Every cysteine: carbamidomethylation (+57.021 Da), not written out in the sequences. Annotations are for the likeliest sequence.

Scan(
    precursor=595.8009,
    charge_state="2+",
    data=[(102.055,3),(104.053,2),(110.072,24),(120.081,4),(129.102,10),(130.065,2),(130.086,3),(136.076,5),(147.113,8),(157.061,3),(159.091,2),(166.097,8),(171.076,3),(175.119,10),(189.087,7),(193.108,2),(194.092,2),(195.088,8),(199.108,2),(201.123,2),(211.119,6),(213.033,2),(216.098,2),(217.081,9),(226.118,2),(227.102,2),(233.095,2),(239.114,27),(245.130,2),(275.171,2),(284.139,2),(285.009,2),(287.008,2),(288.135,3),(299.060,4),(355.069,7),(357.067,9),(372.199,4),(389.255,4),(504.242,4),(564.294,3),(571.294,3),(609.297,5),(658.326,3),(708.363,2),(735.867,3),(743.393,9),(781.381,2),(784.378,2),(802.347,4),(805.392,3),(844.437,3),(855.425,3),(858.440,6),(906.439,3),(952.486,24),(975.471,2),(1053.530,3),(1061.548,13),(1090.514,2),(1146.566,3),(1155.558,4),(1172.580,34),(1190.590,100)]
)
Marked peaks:
mz,ion
110.072,imm. H
120.081,imm. F
129.102,y1-H2O
130.086,y1-NH3
136.076,imm. Y
147.113,y1
211.119,a2
239.114,b2
564.294,b5-H2O
609.297,y6
708.363,y7
784.378,b7-H2O
855.425,y8
952.486,y9
1053.530,y10
1190.590,p
Possible identities:
- HTPFVGYAGNK	0.99
Modifications: none
Theoretical neutral mass: 1189.5880 Da
Backbone bonds with an ion: 6 of 10
Organism: Danio rerio
Neutral mass: 1189.587 Da
Residues whose order the peaks leave open: G6-N10

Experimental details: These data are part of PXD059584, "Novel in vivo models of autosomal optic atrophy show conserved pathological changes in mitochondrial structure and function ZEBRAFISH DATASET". The sample was obtained from Danio rerio. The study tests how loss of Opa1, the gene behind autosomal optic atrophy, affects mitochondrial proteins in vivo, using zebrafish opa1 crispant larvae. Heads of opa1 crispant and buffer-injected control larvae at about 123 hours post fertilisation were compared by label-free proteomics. Conditions of this sample: material: larval heads. Proteins were digested with trypsin. Instrument for these spectra: Q Exactive. Fragment m/z values are singly charged equivalents where a charge could be assigned, and as recorded otherwise.